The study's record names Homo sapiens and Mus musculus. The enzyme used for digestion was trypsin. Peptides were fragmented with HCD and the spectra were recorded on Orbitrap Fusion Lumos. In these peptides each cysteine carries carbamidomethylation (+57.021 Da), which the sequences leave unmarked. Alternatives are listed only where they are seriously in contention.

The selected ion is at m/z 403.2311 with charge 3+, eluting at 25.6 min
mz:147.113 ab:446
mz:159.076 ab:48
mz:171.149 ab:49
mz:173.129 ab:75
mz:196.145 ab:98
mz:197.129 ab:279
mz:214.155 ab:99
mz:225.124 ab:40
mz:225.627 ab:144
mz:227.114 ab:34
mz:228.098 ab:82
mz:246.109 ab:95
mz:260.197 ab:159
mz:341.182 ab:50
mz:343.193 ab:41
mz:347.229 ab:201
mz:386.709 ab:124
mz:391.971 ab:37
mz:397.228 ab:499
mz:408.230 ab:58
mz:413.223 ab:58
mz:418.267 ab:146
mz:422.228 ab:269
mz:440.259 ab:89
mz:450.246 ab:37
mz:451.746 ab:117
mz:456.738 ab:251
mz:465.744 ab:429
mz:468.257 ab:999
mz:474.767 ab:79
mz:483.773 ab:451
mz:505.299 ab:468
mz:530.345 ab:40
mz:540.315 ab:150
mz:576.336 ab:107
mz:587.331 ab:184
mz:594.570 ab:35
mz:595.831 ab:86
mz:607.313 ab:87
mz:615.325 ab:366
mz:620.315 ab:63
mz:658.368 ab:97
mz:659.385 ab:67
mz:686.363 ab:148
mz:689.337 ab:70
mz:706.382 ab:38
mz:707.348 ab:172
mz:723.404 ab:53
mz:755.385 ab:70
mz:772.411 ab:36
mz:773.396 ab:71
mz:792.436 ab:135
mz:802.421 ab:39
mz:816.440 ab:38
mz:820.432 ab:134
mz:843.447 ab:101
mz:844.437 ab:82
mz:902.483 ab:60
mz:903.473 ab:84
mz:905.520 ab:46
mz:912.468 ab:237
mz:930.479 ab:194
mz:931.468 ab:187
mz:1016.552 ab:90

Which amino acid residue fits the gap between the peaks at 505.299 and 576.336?
The peaks are 71.037 apart, matching alanine (A) with residue mass 71.037.

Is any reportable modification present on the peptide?
Modifications to report: none.

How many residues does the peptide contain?
The peptide is 11 residues long.

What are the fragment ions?
147.113 (y(1)) | 159.076 (internal AS) | 214.155 (a(2)) | 225.124 (b(2)-NH3) | 228.098 (internal SAS-H2O) | 246.109 (internal SAS) | 260.197 (y(2)) | 343.193 (b(6)-H2O++) | 347.229 (y(3)) | 386.709 (b(7)-H2O++) | 397.228 (prec-H2O+++) | 418.267 (y(4)) | 422.228 (b(8)-H2O++) | 440.259 (y(8)++) | 465.744 (b(9)-H2O++) | 468.257 (b(4)-NH3) | 474.767 (y(9)-H2O++) | 483.773 (y(9)++) | 505.299 (y(5)) | 540.315 (y(10)++) | 576.336 (y(6)) | 615.325 (b(5)-NH3) | 686.363 (b(6)-NH3) | 706.382 (y(7)-NH3) | 723.404 (y(7)) | 772.411 (b(7)-H2O) | 773.396 (b(7)-NH3) | 843.447 (b(8)-H2O) | 844.437 (b(8)-NH3) | 930.479 (b(9)-H2O) | 931.468 (b(9)-NH3)

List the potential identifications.
QLSRFASASIK
Probability correct: 99%

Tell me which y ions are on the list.
y1, y2, y3, y4, y5, y6, y7, y8, y9 and y10.

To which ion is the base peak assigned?
Peak m/z 468.257 -> b(4)-NH3: the first 4 residues (QLSR), charge 1+ after loss of ammonia.

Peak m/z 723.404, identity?
Ion: y(7). m/z: 723.404. Corresponds to the last 7 residues (FASASIK), charge 1+.